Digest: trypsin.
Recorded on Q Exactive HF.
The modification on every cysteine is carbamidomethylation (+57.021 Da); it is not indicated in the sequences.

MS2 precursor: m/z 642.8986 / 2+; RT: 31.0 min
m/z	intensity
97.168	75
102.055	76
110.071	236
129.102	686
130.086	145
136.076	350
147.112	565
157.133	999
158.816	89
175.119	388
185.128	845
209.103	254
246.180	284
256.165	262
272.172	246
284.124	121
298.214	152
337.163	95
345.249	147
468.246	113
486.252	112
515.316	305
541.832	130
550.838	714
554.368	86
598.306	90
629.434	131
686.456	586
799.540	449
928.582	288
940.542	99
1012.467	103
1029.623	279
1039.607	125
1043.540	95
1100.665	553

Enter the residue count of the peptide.
It has 13 residues.

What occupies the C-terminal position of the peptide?
That is lysine (K).

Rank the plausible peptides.
1. AIATELGGKVVVK, probability 99%

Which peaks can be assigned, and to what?
147.112 y1
246.180 y2
345.249 y3
629.434 y6
686.456 y7
799.540 y8
928.582 y9
1029.623 y10
515.316 y10++
1100.665 y11
550.838 y11++
185.128 b2
256.165 b3
486.252 b5
940.542 b10
1039.607 b11
129.102 y1-H2O
130.086 y1-NH3
541.832 y11-H2O++
468.246 b5-H2O
157.133 a2
298.214 internal VVV
102.055 imm E

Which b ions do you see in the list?
b2, b3, b5, b10 and b11.

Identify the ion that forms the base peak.
mz=157.133; ion=a2; description=the first 2 residues (AI), charge 1+, minus CO

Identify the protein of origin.
Succinate--CoA ligase [ADP-forming] subunit beta (sucC, Q0RRK0), residues 50 to 62.

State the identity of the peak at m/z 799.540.
mz=799.540; ion=y8; description=the last 8 residues (LGGKVVVK), charge 1+